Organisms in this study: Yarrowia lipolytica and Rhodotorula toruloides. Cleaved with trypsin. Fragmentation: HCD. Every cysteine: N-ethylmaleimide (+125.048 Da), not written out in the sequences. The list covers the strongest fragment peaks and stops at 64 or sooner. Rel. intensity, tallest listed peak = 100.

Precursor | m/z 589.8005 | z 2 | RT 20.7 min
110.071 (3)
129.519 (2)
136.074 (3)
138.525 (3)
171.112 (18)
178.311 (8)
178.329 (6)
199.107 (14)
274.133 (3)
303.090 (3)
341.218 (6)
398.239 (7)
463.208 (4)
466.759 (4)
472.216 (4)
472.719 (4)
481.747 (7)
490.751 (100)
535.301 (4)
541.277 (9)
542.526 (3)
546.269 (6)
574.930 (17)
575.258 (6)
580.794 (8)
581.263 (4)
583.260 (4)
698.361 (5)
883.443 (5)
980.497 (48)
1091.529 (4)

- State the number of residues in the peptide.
  11 residues in total.

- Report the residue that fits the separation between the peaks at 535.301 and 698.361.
  Gap of 163.060 observed, consistent with residue mass 163.063 for tyrosine (Y).

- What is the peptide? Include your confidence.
  PTPGQYHGPPK
Reliability: firm
Competing matches: n/a

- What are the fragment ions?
  341.218 = y3, 398.239 = y4, 535.301 = y5, 698.361 = y6, 883.443 = y8, 980.497 = y9, 490.751 = y9++, 541.277 = y10++, 199.107 = b2, 171.112 = a2, 580.794 = parent-H2O++, 583.260 = PGQYH internal, 110.071 = Imm-H, 136.074 = Imm-Y